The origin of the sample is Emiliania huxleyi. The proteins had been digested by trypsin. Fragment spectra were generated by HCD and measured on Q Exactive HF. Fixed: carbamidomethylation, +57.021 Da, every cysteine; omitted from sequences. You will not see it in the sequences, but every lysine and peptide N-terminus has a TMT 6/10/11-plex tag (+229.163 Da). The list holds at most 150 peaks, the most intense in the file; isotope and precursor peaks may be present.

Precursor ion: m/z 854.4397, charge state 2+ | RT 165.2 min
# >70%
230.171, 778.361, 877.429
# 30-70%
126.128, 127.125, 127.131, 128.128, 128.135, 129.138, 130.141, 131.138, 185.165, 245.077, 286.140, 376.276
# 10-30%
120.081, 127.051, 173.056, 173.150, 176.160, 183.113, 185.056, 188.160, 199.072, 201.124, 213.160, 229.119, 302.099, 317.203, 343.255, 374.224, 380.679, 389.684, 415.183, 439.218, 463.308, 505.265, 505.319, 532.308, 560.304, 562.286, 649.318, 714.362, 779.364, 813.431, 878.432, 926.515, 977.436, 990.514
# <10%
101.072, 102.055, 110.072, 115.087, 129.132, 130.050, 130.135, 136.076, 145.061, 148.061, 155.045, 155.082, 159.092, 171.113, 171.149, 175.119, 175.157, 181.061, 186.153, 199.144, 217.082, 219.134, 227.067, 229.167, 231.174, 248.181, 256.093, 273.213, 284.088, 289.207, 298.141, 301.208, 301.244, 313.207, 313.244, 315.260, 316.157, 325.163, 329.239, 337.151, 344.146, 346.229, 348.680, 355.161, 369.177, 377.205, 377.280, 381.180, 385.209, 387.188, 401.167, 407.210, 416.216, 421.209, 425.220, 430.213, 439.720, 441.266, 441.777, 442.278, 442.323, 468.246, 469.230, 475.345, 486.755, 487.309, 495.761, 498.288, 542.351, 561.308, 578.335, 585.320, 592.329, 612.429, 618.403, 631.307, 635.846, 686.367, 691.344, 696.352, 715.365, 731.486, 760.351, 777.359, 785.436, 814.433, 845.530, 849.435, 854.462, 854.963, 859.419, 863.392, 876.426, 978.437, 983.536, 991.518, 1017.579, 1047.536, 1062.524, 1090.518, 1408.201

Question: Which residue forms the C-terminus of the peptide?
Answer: That is serine (S).

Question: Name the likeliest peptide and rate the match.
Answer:
- M(ox)GAGSEVLGDEVVIS - 0.99

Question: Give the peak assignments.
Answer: 230.17 intact tag | 877.43 b7 | 778.36 b6 | 129.14 reporter ion | 127.13 reporter ion | 128.13 reporter ion | 127.13 reporter ion | 130.14 reporter ion | 126.13 reporter ion | 128.14 reporter ion | 131.14 reporter ion | 286.14 int. LGD | 714.36 b6-CH4SO | 990.51 b8 | 302.10 int. GDE | 813.43 y8-H2O | 562.29 b4 | 878.43 b7 M+1 | 779.36 b6 M+1 | 505.27 b3 | 415.18 int. LGDE | 926.52 b8-CH4SO | 649.32 b5 | 201.12 y2-H2O | 219.13 y2 | 130.14 reporter ion | 102.06 imm E | 231.17 intact tag M+1 | 631.31 b5-H2O | 129.13 reporter ion | 1047.54 b9 | 441.27 b3-CH4SO | 859.42 b7-H2O | 849.44 a7 | 284.09 int. GDE-H2O | 715.37 b6-CH4SO M+1 | 344.15 int. DEV | 991.52 b8 M+1 | 377.21 b1 | 401.17 int. GDEV | 498.29 b4-CH4SO | 760.35 b6-H2O | 385.21 int. VLGD | 814.43 y8-H2O M+1 | 416.22 b2-H2O | 983.54 b9-CH4SO | 585.32 b5-CH4SO

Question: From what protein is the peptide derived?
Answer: Uncharacterized protein (EHUX00137_LOCUS34885, R1G791), residues 74 to 88.

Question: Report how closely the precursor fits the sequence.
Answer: The theoretical value, m/z 854.4373, yields a relative error of +2.9 ppm.

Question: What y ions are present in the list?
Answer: y2.

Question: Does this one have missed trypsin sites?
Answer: There are none.